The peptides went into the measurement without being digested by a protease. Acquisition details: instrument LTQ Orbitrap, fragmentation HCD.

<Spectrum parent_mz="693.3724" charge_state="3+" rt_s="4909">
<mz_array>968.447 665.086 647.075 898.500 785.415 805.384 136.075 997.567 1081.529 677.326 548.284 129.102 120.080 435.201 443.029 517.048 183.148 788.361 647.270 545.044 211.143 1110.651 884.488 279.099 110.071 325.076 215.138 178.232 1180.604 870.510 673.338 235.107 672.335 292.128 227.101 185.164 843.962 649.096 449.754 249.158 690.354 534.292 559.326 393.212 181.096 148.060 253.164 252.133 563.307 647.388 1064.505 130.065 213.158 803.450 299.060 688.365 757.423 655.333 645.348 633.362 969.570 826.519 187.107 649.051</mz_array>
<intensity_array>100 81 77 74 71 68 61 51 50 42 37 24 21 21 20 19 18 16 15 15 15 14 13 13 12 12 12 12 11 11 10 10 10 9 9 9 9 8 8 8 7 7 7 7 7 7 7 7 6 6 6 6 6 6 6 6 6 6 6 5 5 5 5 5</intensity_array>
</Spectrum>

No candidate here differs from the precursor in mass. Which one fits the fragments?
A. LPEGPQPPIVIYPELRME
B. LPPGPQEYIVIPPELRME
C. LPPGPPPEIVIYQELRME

Which one? C, LPPGPPPEIVIYQELRME.

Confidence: 99%
Identified fragments: {"148.060": "y1", "279.099": "y2", "435.201": "y3", "548.284": "y4", "677.326": "y5", "805.384": "y6", "968.447": "y7", "1081.529": "y8", "1180.604": "y9", "211.143": "b2", "559.326": "b6", "785.415": "b8", "898.500": "b9", "997.567": "b10", "1110.651": "b11", "788.361": "y6-NH3", "1064.505": "y8-NH3", "183.148": "a2", "757.423": "a8", "870.510": "a9", "969.570": "a10", "185.164": "int(IV-CO)", "213.158": "int(IV)", "227.101": "int(PE)", "252.133": "int(PPG)", "292.128": "int(YQ)", "534.292": "int(PPPEI)", "633.362": "int(PPPEIV)", "136.075": "immonium Y"}